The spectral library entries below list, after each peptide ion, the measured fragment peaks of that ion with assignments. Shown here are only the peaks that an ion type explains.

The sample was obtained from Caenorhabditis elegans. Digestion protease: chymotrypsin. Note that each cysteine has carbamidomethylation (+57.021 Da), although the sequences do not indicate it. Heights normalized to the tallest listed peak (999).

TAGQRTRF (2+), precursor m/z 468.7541
101.071;89 = imm(Q),
112.087;36 = imm(R-NH3),
120.081;65 = imm(F),
145.097;782 = a2,
166.086;58 = y1,
173.092;430 = b2,
230.114;53 = b3,
322.188;48 = y2,
382.712;44 = y6^2,
423.236;157 = y3,
514.273;68 = b5,
562.310;166 = y4-NH3,
615.320;36 = b6,
690.368;109 = y5-NH3,
747.390;999 = y6-NH3,
754.397;112 = b7-NH3,
771.422;198 = b7,
818.427;410 = y7-NH3,
835.456;99 = y7
Conf.: 99%

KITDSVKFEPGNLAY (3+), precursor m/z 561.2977
155.082;78 = internal PG,
182.081;999 = y1,
185.129;36 = internal LA,
242.187;111 = b2,
253.119;200 = y2,
269.125;290 = internal PGN,
277.119;45 = internal FE,
343.235;43 = b3,
382.209;110 = internal PGNL,
403.184;34 = internal TDSV,
405.215;36 = internal KFE,
453.247;40 = internal PGNLA,
458.263;112 = b4,
545.295;55 = b5,
626.353;76 = b6-H2O,
649.843;39 = b12-H2O^2,
772.459;58 = b7,
901.514;47 = b8-H2O,
919.526;44 = b8,
1030.558;65 = b9-H2O,
1048.569;311 = b9,
1202.646;138 = b11,
1299.666;201 = b12-NH3,
1316.689;393 = b12,
1401.777;86 = a13,
1429.771;84 = b13
Conf.: 99%